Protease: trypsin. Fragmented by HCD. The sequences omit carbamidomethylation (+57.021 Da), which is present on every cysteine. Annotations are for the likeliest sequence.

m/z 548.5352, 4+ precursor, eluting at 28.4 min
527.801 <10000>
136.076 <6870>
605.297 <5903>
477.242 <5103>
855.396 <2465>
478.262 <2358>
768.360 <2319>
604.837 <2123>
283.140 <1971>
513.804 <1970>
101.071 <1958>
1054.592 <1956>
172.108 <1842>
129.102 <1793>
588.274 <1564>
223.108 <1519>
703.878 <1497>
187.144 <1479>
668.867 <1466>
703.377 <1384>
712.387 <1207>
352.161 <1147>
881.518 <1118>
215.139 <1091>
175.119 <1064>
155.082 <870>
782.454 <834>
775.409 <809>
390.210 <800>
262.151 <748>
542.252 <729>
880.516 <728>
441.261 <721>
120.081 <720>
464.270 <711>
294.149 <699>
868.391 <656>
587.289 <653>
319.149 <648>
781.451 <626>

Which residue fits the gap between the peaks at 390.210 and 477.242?
The interval measures 87.032 and matches serine (S), residue mass 87.032.

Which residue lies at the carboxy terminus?
R (arginine).

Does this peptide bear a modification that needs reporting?
No.

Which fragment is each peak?
101.07 (Imm-Q), 120.08 (Imm-F), 136.08 (Imm-Y), 155.08 (PG internal), 175.12 (y1+), 262.15 (y2+), 283.14 (PGQ internal), 294.15 (y5-H2O++), 390.21 (y3+), 477.24 (y4+), 478.26 (b8++), 527.80 (b9++), 587.29 (y16+++), 588.27 (y5-NH3+), 604.84 (b11++), 605.30 (y5+), 668.87 (b12++), 703.38 (b13-H2O++), 703.88 (b13-H2O++ iso1), 712.39 (b13++), 768.36 (y6+), 855.40 (y7+), 1054.59 (b9+)

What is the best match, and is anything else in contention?
FRKPHAFAVPGQSYQSQSR (0.99)